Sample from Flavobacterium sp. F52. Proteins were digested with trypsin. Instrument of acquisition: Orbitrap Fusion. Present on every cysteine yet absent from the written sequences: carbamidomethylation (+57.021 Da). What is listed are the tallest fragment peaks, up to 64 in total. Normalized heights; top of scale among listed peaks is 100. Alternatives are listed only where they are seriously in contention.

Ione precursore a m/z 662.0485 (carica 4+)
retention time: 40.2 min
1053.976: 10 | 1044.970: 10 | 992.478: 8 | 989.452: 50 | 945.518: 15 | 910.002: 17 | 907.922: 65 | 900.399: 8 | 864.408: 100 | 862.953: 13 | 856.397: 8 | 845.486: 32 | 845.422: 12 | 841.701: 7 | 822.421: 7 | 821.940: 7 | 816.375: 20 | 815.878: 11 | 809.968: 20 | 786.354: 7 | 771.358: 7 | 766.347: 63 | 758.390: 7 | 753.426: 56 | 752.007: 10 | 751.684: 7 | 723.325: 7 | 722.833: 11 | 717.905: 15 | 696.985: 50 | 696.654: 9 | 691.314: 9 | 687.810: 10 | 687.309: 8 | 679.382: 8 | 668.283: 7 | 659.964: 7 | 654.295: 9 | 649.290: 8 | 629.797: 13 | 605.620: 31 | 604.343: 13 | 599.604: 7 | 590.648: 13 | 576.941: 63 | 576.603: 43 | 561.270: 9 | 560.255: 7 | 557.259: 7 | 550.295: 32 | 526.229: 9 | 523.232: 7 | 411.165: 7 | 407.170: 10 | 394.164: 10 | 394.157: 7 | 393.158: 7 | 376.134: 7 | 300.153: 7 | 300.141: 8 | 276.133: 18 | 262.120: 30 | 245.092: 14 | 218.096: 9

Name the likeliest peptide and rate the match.
FNMFQYSPVSADHEFSAHFIDR, almost certain, 99%

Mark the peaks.
864.408 = y15++, 907.922 = y16++, 766.347 = y13++, 576.941 = y15+++ iso1, 989.452 = y17++, 576.603 = y15+++, 550.295 = y4, 605.620 = y16+++, 262.120 = b2, 816.375 = y14++ iso1, 276.133 = int FQ, 245.092 = b2-NH3, 629.797 = y10++, 845.422 = y7, 815.878 = y14++, 722.833 = y12++, 687.810 = y11++ iso1, 1044.970 = y18-NH3++, 407.170 = int MFQ, 561.270 = y9++, 526.229 = int FQYS, 992.478 = y8, 687.309 = y11++, 668.283 = b5, 393.158 = b3, 376.134 = b3-NH3, 659.964 = y17+++, 751.684 = y19+++, 758.390 = y6

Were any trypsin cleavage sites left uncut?
No missed sites.

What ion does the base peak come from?
m/z 864.408 is due to y15++, that is, the last 15 residues (PVSADHEFSAHFIDR), charge 2+.

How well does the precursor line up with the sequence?
Taking 662.0524 as the calculated m/z, the error equals -5.9 ppm.

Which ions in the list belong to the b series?
b2, b3 and b5.